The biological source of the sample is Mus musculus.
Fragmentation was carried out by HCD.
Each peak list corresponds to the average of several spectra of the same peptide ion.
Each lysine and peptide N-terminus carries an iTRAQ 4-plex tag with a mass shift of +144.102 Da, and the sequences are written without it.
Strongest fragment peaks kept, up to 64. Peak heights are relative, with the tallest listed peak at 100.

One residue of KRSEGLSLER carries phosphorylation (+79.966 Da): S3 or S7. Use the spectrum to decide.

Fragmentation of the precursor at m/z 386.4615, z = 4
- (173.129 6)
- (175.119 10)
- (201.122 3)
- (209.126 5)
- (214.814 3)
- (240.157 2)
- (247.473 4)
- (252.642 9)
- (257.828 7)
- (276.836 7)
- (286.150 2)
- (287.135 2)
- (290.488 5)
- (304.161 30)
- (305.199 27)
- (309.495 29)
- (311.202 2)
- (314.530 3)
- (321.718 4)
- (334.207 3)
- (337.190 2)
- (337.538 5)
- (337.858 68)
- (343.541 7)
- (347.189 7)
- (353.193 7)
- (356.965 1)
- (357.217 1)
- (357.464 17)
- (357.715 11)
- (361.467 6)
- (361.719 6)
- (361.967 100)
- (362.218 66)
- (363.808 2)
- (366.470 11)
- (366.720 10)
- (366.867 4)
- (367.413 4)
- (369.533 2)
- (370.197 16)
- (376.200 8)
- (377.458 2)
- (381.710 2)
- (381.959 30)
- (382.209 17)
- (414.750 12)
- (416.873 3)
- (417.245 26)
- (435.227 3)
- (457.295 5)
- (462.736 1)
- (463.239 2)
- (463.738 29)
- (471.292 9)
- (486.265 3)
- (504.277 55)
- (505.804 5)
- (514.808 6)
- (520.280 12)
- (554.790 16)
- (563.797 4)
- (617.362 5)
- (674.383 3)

The peptide is KRS(ph)EGLSLER, with the modification on S3. It is S3, and not S7, that fits b5 3+ at 309.495, b5 2+ at 463.738 and y4 at 504.277.

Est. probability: 99%
Peak annotations: {"175.119": "y1", "304.161": "y2", "417.245": "y3", "209.126": "y3 2+", "504.277": "y4", "252.642": "y4 2+", "617.362": "y5", "674.383": "y6", "247.473": "b3 3+", "435.227": "b4 2+", "290.488": "b4 3+", "463.738": "b5 2+", "309.495": "b5 3+", "520.280": "b6 2+", "347.189": "b6 3+", "563.797": "b7 2+", "376.200": "b7 3+", "286.150": "y2-H2O", "287.135": "y2-NH3", "486.265": "y4-H2O", "321.718": "b3-H3PO4 2+", "414.750": "b5-H3PO4 2+", "471.292": "b6-H3PO4 2+", "514.808": "b7-H3PO4 2+", "554.790": "b7-H2O 2+", "361.967": "prec-H3PO4 4+", "381.959": "prec-H2O 4+", "382.209": "prec-NH3 4+", "173.129": "int(LS-CO)", "201.122": "int(LS)", "362.218": "prec-H3PO4 4+ M+1"}